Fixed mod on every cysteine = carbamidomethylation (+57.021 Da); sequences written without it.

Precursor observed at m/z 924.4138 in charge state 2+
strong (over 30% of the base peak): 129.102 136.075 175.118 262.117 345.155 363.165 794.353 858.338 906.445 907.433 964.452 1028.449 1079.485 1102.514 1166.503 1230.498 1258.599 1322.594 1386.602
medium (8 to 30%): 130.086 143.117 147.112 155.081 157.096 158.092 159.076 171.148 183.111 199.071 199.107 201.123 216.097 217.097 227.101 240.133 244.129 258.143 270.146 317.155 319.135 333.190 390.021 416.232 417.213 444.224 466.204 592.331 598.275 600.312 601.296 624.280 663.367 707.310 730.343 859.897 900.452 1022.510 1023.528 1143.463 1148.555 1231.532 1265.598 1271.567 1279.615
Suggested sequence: FNTVGVSDGISM[Oxidation]GTSGM[Oxidation]R (high)
Modified residues: oxidation on M12 and oxidation on M17
Precursor error: -3.2 ppm
Bond coverage: 10 of 17
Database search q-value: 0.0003
Neutral mass: 1846.813 Da
Order taken from the database: F1-N2, G5-V6, G9-I10, S11-M12, G13-T14, S15-M17
Peaks accounted for:
y1-NH3	158.092
y1	175.118
internal TVG-H2O	240.133
internal GVS	244.129
internal TVG	258.143
b2	262.117
b3-H2O	345.155
b3	363.165
b4-H2O	444.224
y4	466.204
b6-H2O	600.312
b6-NH3	601.296
y6	624.280
y7-CH4SO	707.310
y8	858.338
y10-CH4SO	964.452
y10	1028.449
y11	1143.463
y12-CH4SO	1166.503
y12	1230.498
y14-CH4SO	1322.594
y14	1386.602

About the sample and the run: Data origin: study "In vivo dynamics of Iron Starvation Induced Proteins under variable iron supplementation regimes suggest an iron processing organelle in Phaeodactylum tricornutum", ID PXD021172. Biological source: Phaeodactylum tricornutum. Conditions of this sample: material: cells. Digestion of the proteins employed trypsin. For these measurements the instrument was Q Exactive Plus.